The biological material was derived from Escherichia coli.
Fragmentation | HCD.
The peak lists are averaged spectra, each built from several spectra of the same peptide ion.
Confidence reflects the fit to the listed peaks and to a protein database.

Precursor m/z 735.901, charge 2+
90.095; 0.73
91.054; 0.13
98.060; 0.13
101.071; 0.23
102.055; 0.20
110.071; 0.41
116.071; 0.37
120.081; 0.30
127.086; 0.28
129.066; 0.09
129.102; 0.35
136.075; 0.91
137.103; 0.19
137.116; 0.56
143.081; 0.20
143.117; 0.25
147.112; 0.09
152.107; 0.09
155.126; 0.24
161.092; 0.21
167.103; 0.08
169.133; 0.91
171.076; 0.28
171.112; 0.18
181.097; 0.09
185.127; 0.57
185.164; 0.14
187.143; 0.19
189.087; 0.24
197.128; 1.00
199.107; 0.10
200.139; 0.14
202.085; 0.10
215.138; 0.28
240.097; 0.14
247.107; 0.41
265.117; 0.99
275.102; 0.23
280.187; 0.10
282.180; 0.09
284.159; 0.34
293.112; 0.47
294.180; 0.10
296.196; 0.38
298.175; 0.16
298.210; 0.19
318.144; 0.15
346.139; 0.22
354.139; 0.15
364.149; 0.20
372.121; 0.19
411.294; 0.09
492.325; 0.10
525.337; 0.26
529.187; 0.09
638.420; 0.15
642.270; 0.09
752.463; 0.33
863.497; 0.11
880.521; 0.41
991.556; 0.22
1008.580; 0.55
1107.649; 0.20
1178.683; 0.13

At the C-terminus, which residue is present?
Residue: arginine (R).

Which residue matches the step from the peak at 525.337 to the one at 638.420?
Subtraction gives 113.083, which matches the residue mass of leucine or isoleucine (L/I) (113.084).

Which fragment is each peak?
185.127  y1
298.210  y2
411.294  y3
525.337  y4
638.420  y5
752.463  y6
880.521  y7
1008.580  y8
1107.649  y9
1178.683  y10
293.112  b2
364.149  b3
863.497  y7-NH3
991.556  y8-NH3
275.102  b2-H2O
346.139  b3-H2O
102.055  a1
265.117  a2
101.071  immonium Q
136.075  immonium Y

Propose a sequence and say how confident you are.
* EYAVQQNINILR[+10.0083]	0.99